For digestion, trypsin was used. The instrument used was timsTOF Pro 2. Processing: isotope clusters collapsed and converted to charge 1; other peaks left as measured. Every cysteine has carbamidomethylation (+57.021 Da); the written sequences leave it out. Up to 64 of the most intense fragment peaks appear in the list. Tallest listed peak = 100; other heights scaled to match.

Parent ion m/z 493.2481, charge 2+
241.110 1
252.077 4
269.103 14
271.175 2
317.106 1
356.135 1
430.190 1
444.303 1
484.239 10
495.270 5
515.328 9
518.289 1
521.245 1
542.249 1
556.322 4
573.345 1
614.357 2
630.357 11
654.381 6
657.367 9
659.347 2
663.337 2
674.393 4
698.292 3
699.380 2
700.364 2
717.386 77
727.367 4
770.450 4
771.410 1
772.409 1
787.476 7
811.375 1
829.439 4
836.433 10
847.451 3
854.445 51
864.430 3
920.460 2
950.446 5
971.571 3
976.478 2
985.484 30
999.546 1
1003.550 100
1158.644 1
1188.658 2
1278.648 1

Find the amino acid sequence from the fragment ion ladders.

Precursor m/z 493.2481, charge 2+, neutral mass 984.482 Da.

Take water plus a proton (19.018) as the start and read the y series from the C-terminus:
y ion 515.328: +496.310 = a stretch that the mass alone does not identify
y ion 630.357: +115.029 = D
y ion 717.386: +87.029 = S
y ion 854.445: +137.059 = H
Subtracting the last y ion from MH+: 131.04 = M

Series: b; read from: N-terminus; start: a proton (1.007):
b2 269.103: +268.096 = tentatively H + M, order unknown
b3 356.135: +87.032 = S
b ion 698.292: +342.157 = a stretch that the mass alone does not identify
b ion 811.375: +113.083 = L/I
Subtracting water and the last b ion from MH+: 156.10 = R

Given the precursor mass, the b ion at 698.292 and the y ion at 515.328 break bonds that are 227.12 apart: tentatively A + R, or L/I + N, or Q + V, order unknown

Combined: MHSD<gap 227.12>LR. These steps give only the mass of each gap. Any L could be I.

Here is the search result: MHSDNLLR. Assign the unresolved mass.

NL accounts for the 227.12 gap (calc. 227.127).
Calculated mass 984.481 Da; observed 984.482 Da.

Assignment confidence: very high, 99%
Fragment annotation: {"a2": 241.110, "b2": 269.103, "y2-17": 271.175, "internal-SDN": 317.106, "b3": 356.135, "internal-SDNL": 430.190, "parent-18^2": 484.239, "y4": 515.328, "y5": 630.357, "b6": 698.292, "y6-18": 699.380, "y6-17": 700.364, "y6": 717.386, "b7": 811.375, "y7-18": 836.433, "y7": 854.445, "parent": 985.484}